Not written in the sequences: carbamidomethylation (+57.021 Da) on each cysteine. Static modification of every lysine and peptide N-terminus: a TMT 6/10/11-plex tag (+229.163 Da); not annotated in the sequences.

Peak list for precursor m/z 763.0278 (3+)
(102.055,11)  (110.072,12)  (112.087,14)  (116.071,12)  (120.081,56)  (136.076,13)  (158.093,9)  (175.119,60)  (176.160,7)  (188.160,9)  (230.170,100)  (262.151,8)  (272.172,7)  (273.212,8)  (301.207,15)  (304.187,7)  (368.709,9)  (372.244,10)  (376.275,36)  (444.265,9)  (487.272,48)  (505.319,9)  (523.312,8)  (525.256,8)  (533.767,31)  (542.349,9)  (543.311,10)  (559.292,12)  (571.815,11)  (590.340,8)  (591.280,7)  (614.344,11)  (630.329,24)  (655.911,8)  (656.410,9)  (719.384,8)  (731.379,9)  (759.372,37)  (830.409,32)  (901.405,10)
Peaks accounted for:
  175.119 y1
  304.187 y4^2
  368.709 y5^2
  533.767 y8^2
  591.280 y9^2
  301.207 b1
  372.244 b2
  487.272 b3
  630.329 b4
  759.372 b5
  830.409 b6
  158.093 y1-NH3
  590.340 y4-NH3
  719.384 y5-NH3
  525.256 y8-NH3^2
  273.212 a1
  731.379 a5
  102.055 Imm-E
  112.087 Imm-R-NH3
  120.081 Imm-F
  136.076 Imm-Y
  230.170 whole tag
Best hit: AADE(+14.02)EAFEDNSEEYIRR
Est. probability: 90%
Mods: methylation on E4 | Calculated mass: 2286.0603 Da | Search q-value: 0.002 | From protein: Exportin-2 (Cse1l, Q9ERK4) | Protein positions: 356-372 | Taxon: Mus musculus | Measured neutral mass: 2286.062 Da | Residues the ladder does not order: F7-E8, N10-E12, Y14-R16

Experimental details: Sample origin: Mus musculus. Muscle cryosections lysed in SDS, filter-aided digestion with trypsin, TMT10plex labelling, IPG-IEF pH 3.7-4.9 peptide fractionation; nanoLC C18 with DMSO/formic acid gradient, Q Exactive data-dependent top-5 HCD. Digestion was done with trypsin. Setup: Q Exactive, HCD.